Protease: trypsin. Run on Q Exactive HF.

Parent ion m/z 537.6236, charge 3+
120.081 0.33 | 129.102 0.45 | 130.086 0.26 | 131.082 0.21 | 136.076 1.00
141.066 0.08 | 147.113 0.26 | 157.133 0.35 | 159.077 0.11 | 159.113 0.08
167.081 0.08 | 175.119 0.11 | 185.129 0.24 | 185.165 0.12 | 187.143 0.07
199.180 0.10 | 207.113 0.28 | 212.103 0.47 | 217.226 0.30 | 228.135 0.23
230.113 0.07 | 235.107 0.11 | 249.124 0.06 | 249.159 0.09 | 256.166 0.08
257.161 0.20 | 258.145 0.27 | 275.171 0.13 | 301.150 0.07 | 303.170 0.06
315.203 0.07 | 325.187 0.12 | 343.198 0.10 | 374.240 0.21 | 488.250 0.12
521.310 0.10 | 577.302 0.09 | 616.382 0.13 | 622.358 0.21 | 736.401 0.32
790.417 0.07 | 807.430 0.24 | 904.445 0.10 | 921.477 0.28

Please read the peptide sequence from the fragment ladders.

The precursor at m/z 537.6236 with charge 3+ has a neutral mass of 1609.849 Da.

The y-ion series, read from the C-terminus, with a start of 19.018 (water plus a proton):
y1 147.113: +128.095 = K
y2 275.171: +128.058 = Q
y3 374.240: +99.069 = V
y4 521.310: +147.070 = F
y5 622.358: +101.048 = T
y6 736.401: +114.043 = N
y7 807.430: +71.029 = A
y8 921.477: +114.047 = N
Subtracting the last y ion from MH+: 689.38 = a gap (residues unknown)

b ladder as read from the N-terminus, with a proton (1.007) as the base:
b2 159.077: +158.070 = a gap that could be A + S, or G + T
b3 230.113: +71.036 = A
b4 343.198: +113.085 = L/I
b6 577.302: +234.104 = a gap that could be A + Y, or F + S, or H + P

b 577.302 plus y 921.477 differs from the neutral mass plus two protons by 113.08 = L/I

That gives <gap 158.070>AL<gap 234.104>LNANTFVQK; these steps do not settle the rest. Read L as L or I.

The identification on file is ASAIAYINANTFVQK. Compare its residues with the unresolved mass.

The gap of 158.070 is AS, calculated 158.069.
The gap of 234.104 is AY, calculated 234.100.
Calculated mass 1609.846 Da; observed 1609.849 Da.

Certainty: secure, 99%
Peaks accounted for:
immonium Y	136.08
b3-H2O	212.10
y1-H2O	129.10
internal-AI-CO	157.13
immonium F	120.08
y6	736.40
y8	921.48
internal-AY-CO	207.11
y2-NH3	258.15
y1	147.11
y1-NH3	130.09
y7	807.43
internal-AI	185.13
internal-IN	228.14
y5	622.36
y3	374.24
a2	131.08
y2-H2O	257.16
y2	275.17
b4-H2O	325.19
b2	159.08
internal-AY	235.11
y8-NH3	904.45
y4	521.31
b4	343.20
b6	577.30
internal-AIA	256.17
b2-H2O	141.07
b3	230.11
a4	315.20
y7-NH3	790.42
internal-TF	249.12
y5-NH3^2	303.17